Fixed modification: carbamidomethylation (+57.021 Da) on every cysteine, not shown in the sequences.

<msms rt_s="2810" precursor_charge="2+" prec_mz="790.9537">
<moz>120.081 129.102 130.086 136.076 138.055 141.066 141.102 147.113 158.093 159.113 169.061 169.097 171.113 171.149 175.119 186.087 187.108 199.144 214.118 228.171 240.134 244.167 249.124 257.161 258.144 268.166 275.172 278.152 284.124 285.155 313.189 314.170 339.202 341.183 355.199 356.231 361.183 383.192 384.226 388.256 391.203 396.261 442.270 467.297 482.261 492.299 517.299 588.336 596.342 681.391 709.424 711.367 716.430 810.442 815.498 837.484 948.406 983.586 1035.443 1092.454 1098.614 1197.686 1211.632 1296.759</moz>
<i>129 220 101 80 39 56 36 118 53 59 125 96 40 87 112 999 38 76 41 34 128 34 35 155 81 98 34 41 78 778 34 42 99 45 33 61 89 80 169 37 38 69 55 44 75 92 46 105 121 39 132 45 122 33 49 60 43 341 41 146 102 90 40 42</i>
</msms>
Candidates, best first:
  ANVVVDPAVKAEIQK - 99%
PTMs: none
Monoisotopic mass: 1579.8934 Da
Explained intensity: 74%
Bonds covered: 12 of 14
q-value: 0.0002
From protein: Serine hydroxymethyltransferase (glyA, Q73JA7)
Protein positions: 467-481
Species: Treponema denticola
Observed mass: 1579.893 Da
Order not shown by the fragments: A1-N2, P7-A8
Fragment assignments: 129.102 is y1-18; 130.086 is y1-17; 141.102 is internal PA-28; 147.113 is y1; 158.093 is a2; 169.061 is b2-17; 169.097 is internal PA; 171.113 is internal AV; 171.149 is internal VV-28; 186.087 is b2; 199.144 is internal VV; 214.118 is internal NV; 228.171 is internal VK; 257.161 is a3; 258.144 is y2-17; 268.166 is internal PAV; 275.172 is y2; 284.124 is internal DPA; 285.155 is b3; 313.189 is internal NVV; 314.170 is internal VVD; 356.231 is a4; 383.192 is internal VDPA; 384.226 is b4; 388.256 is y3; 396.261 is internal PAVK; 442.270 is internal KAEI; 467.297 is internal PAVKA; 492.299 is y9(2+); 517.299 is y4; 588.336 is y5; 596.342 is internal PAVKAE; 716.430 is y6; 815.498 is y7; 983.586 is y9; 1098.614 is y10; 1197.686 is y11; 1296.759 is y12

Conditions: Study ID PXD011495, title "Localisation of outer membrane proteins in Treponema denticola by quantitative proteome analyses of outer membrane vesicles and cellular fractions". This one is from Treponema denticola ATCC 35405. Experimental condition: strain: ATCC 35405. Protease for the digest: trypsin. Source instrument: Q Exactive.